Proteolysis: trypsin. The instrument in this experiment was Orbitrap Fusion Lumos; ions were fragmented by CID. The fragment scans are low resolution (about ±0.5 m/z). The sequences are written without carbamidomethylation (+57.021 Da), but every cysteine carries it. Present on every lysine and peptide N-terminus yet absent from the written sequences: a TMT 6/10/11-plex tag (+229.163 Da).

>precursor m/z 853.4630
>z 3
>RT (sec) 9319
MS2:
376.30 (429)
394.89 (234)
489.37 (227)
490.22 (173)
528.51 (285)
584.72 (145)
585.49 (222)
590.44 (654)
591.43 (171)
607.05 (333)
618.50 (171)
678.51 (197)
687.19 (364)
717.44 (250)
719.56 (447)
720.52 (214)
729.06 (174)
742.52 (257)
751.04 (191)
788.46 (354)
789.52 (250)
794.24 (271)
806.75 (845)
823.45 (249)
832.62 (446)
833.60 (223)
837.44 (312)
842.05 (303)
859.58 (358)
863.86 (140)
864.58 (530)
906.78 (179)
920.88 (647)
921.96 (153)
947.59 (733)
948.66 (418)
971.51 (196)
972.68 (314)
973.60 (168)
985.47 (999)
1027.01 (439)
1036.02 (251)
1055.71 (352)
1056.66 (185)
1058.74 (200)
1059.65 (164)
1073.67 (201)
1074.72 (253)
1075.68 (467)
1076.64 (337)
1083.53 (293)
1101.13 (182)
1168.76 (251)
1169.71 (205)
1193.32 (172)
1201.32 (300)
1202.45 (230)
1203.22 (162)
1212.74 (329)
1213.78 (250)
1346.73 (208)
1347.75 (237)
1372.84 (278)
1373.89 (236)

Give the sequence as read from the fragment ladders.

For the precursor at m/z 853.4630 in charge state 3+, the neutral mass is 2557.367 Da.

Series: y; read from: C-terminus; start: water plus a proton (19.018):
y1 376.30: +357.28 = K(+229.16)
y2 489.37: +113.07 = L/I
y3 590.44: +101.07 = T
y4 719.56: +129.12 = E
y5 832.62: +113.06 = L/I
y6 947.59: +114.97 = D
y7 1075.68: +128.09 = Q
y8 1212.74: +137.06 = H
y9 1372.84: +160.10 = C(+57.02)
Remaining mass between the last y ion and MH+: 1185.53 = a gap (residues unknown)

Beginning at a proton (1.007), read the b ions from the N-terminus:
b 618.50: +617.49 = a gap (residues unknown)
b 717.44: +98.94 = V
b 788.46: +71.02 = A
b 859.58: +71.12 = A
b 972.68: +113.10 = L/I
b 1073.67: +100.99 = T
b 1346.73: +273.06 = maybe C(+57.02) + L/I, or S + W; order not shown

The complement of y 1372.84 lies 112.87 from b 1073.67: L/I

That gives [gap 617.49]VAALTLCHQDLETLK; these steps do not settle the rest. L is written for L/I.

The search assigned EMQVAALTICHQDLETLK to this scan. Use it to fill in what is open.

(tmt)-EMQ weighs 617.305, for the gap of 617.49.
Total: 2557.365 Da calculated, 2557.367 Da from the precursor.

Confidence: very high, 99%
Ions assigned: 376.30 [y1] | 489.37 [y2] | 590.44 [y3] | 719.56 [y4] | 832.62 [y5] | 947.59 [y6] | 1075.68 [y7] | 1212.74 [y8] | 607.05 [y8 2+] | 1372.84 [y9] | 687.19 [y9 2+] | 794.24 [y11 2+] | 971.51 [y15 2+] | 618.50 [b3] | 717.44 [b4] | 788.46 [b5] | 394.89 [b5 2+] | 859.58 [b6] | 972.68 [b7] | 1073.67 [b8] | 1346.73 [b10] | 742.52 [b11 2+] | 806.75 [b12 2+] | 863.86 [b13 2+] | 985.47 [b15 2+] | 1168.76 [b9-H2O] | 591.43 [y3 M+1] | 720.52 [y4 M+1] | 833.60 [y5 M+1] | 948.66 [y6 M+1] | 973.60 [b7 M+1] | 1076.64 [y7 M+1] | 1169.71 [b9-H2O M+1] | 1213.78 [y8 M+1] | 1373.89 [y9 M+1]